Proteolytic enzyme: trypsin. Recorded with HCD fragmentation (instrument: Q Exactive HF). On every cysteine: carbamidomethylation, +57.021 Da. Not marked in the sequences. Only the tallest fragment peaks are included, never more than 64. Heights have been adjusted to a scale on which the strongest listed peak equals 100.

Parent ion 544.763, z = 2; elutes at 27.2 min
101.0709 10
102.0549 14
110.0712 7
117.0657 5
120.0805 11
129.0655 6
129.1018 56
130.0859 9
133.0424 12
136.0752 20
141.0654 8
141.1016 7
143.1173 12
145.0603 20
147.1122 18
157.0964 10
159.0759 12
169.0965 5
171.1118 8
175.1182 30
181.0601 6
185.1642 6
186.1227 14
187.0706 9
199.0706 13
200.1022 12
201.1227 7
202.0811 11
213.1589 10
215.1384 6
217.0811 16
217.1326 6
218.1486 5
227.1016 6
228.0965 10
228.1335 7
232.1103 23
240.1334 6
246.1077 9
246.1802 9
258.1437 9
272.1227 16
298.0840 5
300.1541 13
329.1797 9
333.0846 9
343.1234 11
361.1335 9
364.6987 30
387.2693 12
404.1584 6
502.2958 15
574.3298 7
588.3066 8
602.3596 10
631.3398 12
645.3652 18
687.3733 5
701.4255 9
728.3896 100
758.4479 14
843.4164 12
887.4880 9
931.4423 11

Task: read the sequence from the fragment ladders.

Since the precursor at m/z 544.763 has charge 2+, its neutral mass is 1087.511 Da.

y-ion series, C-terminus onward, starting at 19.018 (water plus a proton):
y1 175.1182: +156.1004 = R
y3 387.2693: +212.1511 = a gap (could be L/I + V, in either order)
y4 502.2958: +115.0265 = D
y5 631.3398: +129.0440 = E
y6 728.3896: +97.0498 = P
y7 843.4164: +115.0268 = D
The gap from the last y ion to the whole peptide (MH+) is 245.10, which corresponds to a gap (could be M + N, in either order)

b series read N-terminus first; origin at a proton (1.007):
b2 145.0603: +144.0530 = a gap (could be G + S, in either order)
b3 246.1077: +101.0474 = T
b4 361.1335: +115.0258 = D

Reading, N- to C-terminus: [gap 144.0530]TDPED[gap 212.1511]R (unresolved stretches are given as masses).

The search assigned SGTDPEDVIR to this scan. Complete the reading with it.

144.0530 Da is SG, whose residues add up to 144.053.
212.1511 Da is VI, whose residues add up to 212.152.
Its calculated mass is 1087.515 Da, and the precursor gives 1087.511.

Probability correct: 99%
Annotated peaks:
y1 175.12
y3 387.27
y4 502.30
y5 631.34
y6 728.39
y6++ 364.70
y7 843.42
b2 145.06
b3 246.11
b4 361.13
b3-H2O 228.10
b4-H2O 343.12
a2 117.07
immonium E 102.05